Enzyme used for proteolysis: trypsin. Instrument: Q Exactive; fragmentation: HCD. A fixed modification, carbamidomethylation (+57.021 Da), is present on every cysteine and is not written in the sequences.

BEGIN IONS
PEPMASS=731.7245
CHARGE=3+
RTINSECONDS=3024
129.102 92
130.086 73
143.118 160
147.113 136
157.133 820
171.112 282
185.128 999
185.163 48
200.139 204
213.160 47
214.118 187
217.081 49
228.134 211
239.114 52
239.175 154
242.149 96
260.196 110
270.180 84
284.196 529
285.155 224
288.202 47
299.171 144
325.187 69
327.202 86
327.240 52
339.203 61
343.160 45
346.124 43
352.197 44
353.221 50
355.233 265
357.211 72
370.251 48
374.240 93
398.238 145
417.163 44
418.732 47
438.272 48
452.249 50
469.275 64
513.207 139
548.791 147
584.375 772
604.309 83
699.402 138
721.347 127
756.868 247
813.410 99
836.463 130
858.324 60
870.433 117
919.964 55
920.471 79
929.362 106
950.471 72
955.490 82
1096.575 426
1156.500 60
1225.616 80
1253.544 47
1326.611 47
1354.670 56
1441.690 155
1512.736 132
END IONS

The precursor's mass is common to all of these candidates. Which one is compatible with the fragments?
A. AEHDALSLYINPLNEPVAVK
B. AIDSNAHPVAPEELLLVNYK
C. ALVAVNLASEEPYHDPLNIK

C, that is, ALVAVNLASEEPYHDPLNIK. Count of matched b and y ions: 1 for A, 2 for B and 22 for C.

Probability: 99%
Peak identities: [(129.102, "y1-H2O"), (130.086, "y1-NH3"), (143.118, "int VA-CO"), (147.113, "y1"), (157.133, "a2"), (171.112, "int VA"), (185.128, "b2"), (185.163, "int LV-CO"), (200.139, "int NL-CO"), (213.160, "int LV"), (214.118, "int VN"), (217.081, "int SE"), (228.134, "int NL"), (260.196, "y2"), (270.180, "int VAV"), (284.196, "b3"), (285.155, "int AVN"), (299.171, "int NLA"), (325.187, "int PLN"), (327.202, "int VNL"), (327.240, "a4"), (346.124, "int SEE"), (355.233, "b4"), (357.211, "y3-NH3"), (374.240, "y3"), (398.238, "int AVNL"), (417.163, "int ASEE"), (418.732, "y7^2"), (438.272, "int PLNI"), (513.207, "int PYHD"), (548.791, "y9^2"), (584.375, "y5"), (604.309, "y10-H2O^2"), (699.402, "y6"), (721.347, "y12^2"), (756.868, "y13^2"), (813.410, "y14^2"), (836.463, "y7"), (870.433, "y15^2"), (919.964, "y16^2"), (920.471, "y16^2 M+1"), (955.490, "y17^2"), (1096.575, "y9"), (1225.616, "y10"), (1354.670, "y11"), (1441.690, "y12"), (1512.736, "y13")]